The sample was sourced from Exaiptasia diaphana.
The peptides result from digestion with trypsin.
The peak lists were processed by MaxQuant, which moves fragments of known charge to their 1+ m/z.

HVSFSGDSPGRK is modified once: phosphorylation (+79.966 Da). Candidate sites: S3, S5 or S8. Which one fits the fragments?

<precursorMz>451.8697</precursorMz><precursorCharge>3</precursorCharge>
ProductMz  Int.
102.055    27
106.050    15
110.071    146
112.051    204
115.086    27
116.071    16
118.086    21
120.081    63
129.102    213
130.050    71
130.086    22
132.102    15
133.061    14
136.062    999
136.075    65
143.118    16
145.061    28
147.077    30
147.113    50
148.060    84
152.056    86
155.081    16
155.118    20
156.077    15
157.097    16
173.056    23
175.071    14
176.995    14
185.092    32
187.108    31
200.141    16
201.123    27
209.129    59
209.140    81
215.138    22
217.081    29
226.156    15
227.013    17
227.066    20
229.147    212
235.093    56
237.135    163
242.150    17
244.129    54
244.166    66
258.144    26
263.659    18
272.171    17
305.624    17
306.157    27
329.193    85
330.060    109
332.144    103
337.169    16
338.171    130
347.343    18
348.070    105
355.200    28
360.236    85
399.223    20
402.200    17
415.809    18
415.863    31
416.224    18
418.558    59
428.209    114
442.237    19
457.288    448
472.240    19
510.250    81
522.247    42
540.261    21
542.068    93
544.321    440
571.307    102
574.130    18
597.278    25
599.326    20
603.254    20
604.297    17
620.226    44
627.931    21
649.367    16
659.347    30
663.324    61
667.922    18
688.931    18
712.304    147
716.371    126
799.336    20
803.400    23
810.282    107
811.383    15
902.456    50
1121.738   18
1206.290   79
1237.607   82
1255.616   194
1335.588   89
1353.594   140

The site that agrees with y8^2 at 402.200 and y8 at 803.400 is S3 and not S5. y5 at 544.321, y7 at 716.371 and b7 at 810.282 will fit S3 but will not fit S8. Position of the modification: S3. Written out: HVS[Phospho]FSGDSPGRK.

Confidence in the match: very high
Peak annotations:
imm. H 110.071
imm. F 120.081
y1-H2O 129.102
y1-NH3 130.086
y1 147.113
a2 209.140
y4^2 229.147
b2 237.135
y5-H2O^2 263.659
b3-H3PO4 306.157
y3 360.236
y8^2 402.200
y4 457.288
y10-H3PO4^2 510.250
b5-H3PO4 540.261
y5 544.321
b6-H3PO4 597.278
b5-H2O 620.226
y6 659.347
b7-H3PO4 712.304
y7 716.371
b8-H3PO4 799.336
y8 803.400
b7 810.282
prec 1353.594